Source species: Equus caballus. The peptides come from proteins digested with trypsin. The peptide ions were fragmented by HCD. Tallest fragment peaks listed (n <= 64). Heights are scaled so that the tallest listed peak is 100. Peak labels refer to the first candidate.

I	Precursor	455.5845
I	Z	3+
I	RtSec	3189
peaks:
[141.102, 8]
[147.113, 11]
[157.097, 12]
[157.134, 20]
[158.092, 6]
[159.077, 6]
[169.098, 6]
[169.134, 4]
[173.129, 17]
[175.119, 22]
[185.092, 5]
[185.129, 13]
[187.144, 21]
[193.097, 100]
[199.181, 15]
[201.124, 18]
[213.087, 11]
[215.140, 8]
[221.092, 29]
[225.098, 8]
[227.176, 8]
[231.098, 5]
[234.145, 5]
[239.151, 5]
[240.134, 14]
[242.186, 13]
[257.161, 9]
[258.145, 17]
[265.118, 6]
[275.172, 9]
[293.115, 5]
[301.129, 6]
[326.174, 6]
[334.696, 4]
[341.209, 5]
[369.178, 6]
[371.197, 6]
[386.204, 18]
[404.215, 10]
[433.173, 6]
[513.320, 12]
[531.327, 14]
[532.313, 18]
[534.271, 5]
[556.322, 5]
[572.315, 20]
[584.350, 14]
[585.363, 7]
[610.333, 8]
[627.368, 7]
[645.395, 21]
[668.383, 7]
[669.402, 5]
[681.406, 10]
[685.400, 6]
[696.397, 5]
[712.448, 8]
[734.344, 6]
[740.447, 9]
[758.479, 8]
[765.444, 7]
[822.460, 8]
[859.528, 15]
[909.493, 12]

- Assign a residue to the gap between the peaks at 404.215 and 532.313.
  Delta = 128.098; match: lysine (K) (residue mass 128.095).

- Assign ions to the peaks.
  y(1) +K 147.113, y(2) +Q 275.172, y(3) +E 404.215, y(4) +K 532.313, y(5) +L 645.395, y(6) +I 758.479, y(7) +T 859.528, b(2) +GV 157.097, y(2)-H2O 257.161, y(2)-NH3 258.145, y(3)-H2O 386.204

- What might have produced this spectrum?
  GVGYETILKEQK 99%

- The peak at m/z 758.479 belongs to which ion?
  m/z 758.479 is due to y(6), that is, the last 6 residues (ILKEQK), charge 1+.

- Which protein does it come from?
  G protein-coupled receptor class C group 5 member C (GPRC5C, A0A9L0RWM3), residues 366 to 377.

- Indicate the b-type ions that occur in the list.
  b2.